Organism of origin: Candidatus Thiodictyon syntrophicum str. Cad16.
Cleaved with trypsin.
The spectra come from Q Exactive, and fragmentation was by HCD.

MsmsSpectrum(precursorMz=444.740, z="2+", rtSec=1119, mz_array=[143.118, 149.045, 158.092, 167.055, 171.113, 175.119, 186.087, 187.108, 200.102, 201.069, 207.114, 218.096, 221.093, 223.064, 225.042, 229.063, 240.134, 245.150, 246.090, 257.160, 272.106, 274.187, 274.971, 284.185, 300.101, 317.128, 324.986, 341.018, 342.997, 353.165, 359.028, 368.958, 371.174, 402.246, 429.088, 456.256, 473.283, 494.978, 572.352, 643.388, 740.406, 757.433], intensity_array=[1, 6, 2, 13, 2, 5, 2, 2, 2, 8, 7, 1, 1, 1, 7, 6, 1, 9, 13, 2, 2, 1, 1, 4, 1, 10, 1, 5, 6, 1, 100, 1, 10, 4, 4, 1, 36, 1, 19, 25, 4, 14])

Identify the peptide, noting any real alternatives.
MNAVAQVR
Match probability: 99%

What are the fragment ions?
y4+ = 473.283; y6+ = 643.388; y5+ = 572.352; y7+ = 757.433; b2+ = 246.090; b3+ = 317.128; b2-NH3+ = 229.063; y1+ = 175.119; y7-NH3+ = 740.406; y3+ = 402.246; y1-NH3+ = 158.092; int. AV = 171.113; y2-NH3+ = 257.160; int. NA = 186.087; int. AQ = 200.102; int. AV-CO = 143.118; b3-NH3+ = 300.101; a2+ = 218.096; y2+ = 274.187; y4-NH3+ = 456.256

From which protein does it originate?
Pyruvate, phosphate dikinase (THSYN_04510, A0A2K8U4G1), residues 347 to 354.

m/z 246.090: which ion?
The peak at m/z 246.090 is the ion b2+, which here means the first 2 residues (MN), charge 1+.

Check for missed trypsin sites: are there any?
No missed cleavages.

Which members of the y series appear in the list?
y1, y2, y3, y4, y5, y6 and y7.